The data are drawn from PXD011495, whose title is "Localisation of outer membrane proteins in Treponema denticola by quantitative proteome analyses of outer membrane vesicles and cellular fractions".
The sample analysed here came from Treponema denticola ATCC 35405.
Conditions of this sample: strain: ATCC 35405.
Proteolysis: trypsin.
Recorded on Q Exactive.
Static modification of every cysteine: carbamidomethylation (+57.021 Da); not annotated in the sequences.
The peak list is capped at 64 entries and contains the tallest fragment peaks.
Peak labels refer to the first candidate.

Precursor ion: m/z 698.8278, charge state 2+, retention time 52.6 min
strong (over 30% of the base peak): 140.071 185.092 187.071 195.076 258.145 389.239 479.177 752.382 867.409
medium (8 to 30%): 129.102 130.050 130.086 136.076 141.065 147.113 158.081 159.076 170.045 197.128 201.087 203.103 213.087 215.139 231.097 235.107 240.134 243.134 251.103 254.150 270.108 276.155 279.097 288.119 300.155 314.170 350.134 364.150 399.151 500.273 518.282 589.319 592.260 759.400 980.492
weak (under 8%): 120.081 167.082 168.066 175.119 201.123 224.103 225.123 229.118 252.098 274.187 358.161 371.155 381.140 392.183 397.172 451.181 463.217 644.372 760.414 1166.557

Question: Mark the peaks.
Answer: {"y1": 147.113, "y2": 276.155, "y3": 389.239, "y4": 518.282, "y5": 589.319, "y6": 752.382, "y7": 867.409, "y8": 980.492, "y10": 1166.557, "b2": 231.097, "b3": 288.119, "y1-18": 129.102, "y1-17": 130.086, "y2-18": 258.145, "y4-18": 500.273, "b2-18": 213.087, "b3-18": 270.108, "b4-18": 399.151, "a2": 203.103, "int. GEL": 300.155, "int. AEI": 314.170, "int. DYA": 350.134, "int. ELD": 358.161, "int. YAE": 364.150, "int. LDY": 392.183, "int. LDYA": 463.217, "int. DYAE": 479.177, "Y immonium": 136.076}

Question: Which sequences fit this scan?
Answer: ETGELDYAEIEK 99%

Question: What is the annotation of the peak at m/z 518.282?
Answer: m/z 518.282 represents y4, namely the last 4 residues (EIEK), charge 1+.

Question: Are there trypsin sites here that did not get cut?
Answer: No, none.

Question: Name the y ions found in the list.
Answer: y1, y2, y3, y4, y5, y6, y7, y8 and y10.